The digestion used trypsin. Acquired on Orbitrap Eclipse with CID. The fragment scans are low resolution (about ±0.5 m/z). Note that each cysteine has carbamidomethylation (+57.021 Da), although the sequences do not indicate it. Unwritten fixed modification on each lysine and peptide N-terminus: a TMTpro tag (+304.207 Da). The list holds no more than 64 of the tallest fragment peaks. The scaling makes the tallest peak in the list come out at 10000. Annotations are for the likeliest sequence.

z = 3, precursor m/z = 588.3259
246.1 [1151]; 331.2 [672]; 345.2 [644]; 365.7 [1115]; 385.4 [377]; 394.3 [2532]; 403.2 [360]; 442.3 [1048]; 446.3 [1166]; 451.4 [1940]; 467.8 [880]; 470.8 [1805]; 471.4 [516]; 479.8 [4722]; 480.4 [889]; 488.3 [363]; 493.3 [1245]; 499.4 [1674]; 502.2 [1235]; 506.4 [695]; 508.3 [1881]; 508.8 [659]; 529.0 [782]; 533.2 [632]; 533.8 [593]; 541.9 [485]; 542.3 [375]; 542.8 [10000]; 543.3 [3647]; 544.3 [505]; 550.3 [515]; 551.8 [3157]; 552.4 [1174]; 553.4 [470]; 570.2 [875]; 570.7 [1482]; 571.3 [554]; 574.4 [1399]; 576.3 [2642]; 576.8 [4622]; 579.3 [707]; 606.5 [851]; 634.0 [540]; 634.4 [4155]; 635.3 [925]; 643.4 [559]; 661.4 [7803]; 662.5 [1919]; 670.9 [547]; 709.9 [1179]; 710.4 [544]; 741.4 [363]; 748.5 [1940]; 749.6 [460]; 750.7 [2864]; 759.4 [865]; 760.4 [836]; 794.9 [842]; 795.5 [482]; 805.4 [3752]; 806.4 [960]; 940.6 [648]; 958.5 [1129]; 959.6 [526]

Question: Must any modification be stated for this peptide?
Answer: No modification to report.

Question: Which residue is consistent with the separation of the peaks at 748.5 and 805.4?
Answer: The gap amounts to 56.9; the matching residue is glycine (G) at residue mass 57.0.

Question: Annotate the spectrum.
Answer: y2 246.1; y3 345.2; y4 446.3; y9-H2O^2 470.8; y9^2 479.8; b7-H2O^2 493.3; y10-H2O^2 499.4; b7^2 502.2; y10^2 508.3; b2 533.2; b8-H2O^2 or y11-H2O^2 542.8; y11^2 or b8^2 551.8; y5 574.4; y6 or b3 661.4; b11^2 709.9; b4 748.5; b4+i 749.6; b12-H2O^2 750.7; b12^2 759.4; b13^2 794.9; b5 805.4; b5+i 806.4; y9 958.5; y9+i 959.6

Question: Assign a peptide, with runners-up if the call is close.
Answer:
- LDQSGPTVSQTVAR [confident, 99%]

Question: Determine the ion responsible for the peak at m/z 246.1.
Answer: For m/z 246.1, the assignment is y2: the last 2 residues (AR), charge 1+.

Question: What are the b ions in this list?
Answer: b2, b4, b5, b7, b11, b12 and b13.